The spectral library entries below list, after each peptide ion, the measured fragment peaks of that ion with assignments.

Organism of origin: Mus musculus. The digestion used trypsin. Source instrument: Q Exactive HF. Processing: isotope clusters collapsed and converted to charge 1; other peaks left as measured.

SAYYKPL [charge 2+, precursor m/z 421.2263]
143.12 | 45,
147.11 | 180,
149.02 | 125,
156.08 | 61,
157.13 | 83,
159.08 | 377 [b(2)],
166.06 | 65,
171.11 | 31,
173.13 | 65,
175.12 | 249,
183.11 | 86,
183.15 | 30,
185.13 | 44,
197.13 | 32,
199.18 | 63,
201.12 | 301,
204.13 | 75,
207.11 | 144,
223.16 | 91,
226.16 | 62,
229.12 | 191,
229.15 | 999 [y(2)],
232.14 | 72,
233.16 | 146,
234.12 | 67,
235.11 | 62,
240.10 | 39,
244.17 | 29,
251.15 | 167,
272.17 | 90,
288.20 | 37,
292.17 | 401,
299.14 | 428,
304.16 | 47,
322.14 | 27 [b(3)],
327.13 | 128,
345.23 | 84,
357.25 | 399 [y(3)],
364.24 | 51,
365.21 | 175,
396.15 | 28,
418.27 | 25,
436.23 | 62,
446.27 | 59,
455.23 | 98 [int(YYK)],
458.31 | 64,
472.29 | 64,
479.26 | 104,
484.33 | 68,
520.31 | 269 [y(4)],
523.29 | 30,
543.33 | 289,
552.28 | 45 [int(YYKP)],
555.36 | 54,
583.30 | 124,
592.35 | 160,
612.34 | 39,
614.36 | 110,
654.43 | 37,
657.30 | 25,
672.41 | 58,
683.38 | 370 [y(5)],
728.34 | 48,
743.44 | 37
Confidence: 0.85